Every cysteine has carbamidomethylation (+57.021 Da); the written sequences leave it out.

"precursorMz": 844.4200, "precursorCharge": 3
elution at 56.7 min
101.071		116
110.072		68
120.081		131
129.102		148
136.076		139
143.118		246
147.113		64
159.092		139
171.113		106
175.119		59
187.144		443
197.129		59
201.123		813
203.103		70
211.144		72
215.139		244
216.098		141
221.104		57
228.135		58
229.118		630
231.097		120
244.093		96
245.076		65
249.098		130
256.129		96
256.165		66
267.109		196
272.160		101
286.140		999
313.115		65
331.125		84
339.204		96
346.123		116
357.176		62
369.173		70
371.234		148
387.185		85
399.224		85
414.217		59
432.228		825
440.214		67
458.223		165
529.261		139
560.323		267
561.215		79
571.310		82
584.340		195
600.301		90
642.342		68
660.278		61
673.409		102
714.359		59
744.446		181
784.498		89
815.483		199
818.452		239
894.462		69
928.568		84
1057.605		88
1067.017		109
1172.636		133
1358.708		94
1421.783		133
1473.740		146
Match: DLGITEDSQVDWDELAALKPGMK [0.99]
Calculated monoisotopic mass: 2530.2261 Da | Explained intensity: 71% | Cleavages seen: 15 of 22 | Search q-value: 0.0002 | Protein match: DNA-binding protein REB1 (REB1, P21538) | Protein positions: 742-764 | Precursor neutral mass: 2530.238 Da
Fragment ions: imm Q at 101.071, y1-H2O at 129.102, LG-CO internal at 143.118, y1 at 147.113, imm W at 159.092, LG internal at 171.113, IT-CO internal at 187.144, IT-H2O internal at 197.129, a2 at 201.123, TE-CO internal at 203.103, IT internal at 215.139, SQ internal at 216.098, QV internal at 228.135, b2 at 229.118, TE internal at 231.097, ED internal at 245.076, LAA internal at 256.165, GIT internal at 272.160, b3 at 286.140, DSQ-H2O internal at 313.115, DSQ internal at 331.125, TED internal at 346.123, b4 at 399.224, y4-H2O at 414.217, y4 at 432.228, y5 at 560.323, y6 at 673.409, y7 at 744.446, y8 at 815.483, y16^2+ at 894.462, y9 at 928.568, y10 at 1057.605, y19^2+ at 1067.017, y11 at 1172.636, y12 at 1358.708, y13 at 1473.740

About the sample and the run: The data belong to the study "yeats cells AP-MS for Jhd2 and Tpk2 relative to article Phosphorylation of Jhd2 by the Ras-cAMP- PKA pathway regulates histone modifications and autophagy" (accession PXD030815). Source species: Saccharomyces cerevisiae. Yeast grown in YPD to OD600 1.0; bead-beater lysis; anti-FLAG or IgG bead pull-down of tagged bait; on-bead reduction, alkylation, trypsin digestion; C18 desalting; nanoLC (PepMap C18, 70 min gradient) on Q Exactive HF, DDA; Proteome Discoverer search with phosphosites. Conditions of this sample: material: affinity-purified protein complexes from cell lysate; medium: YPD rich medium; time: grown to OD600 1.0; extract: anti-FLAG or IgG bead affinity purification, on-bead trypsin digest. The peptides result from digestion with trypsin. Measured on Q Exactive HF (HCD).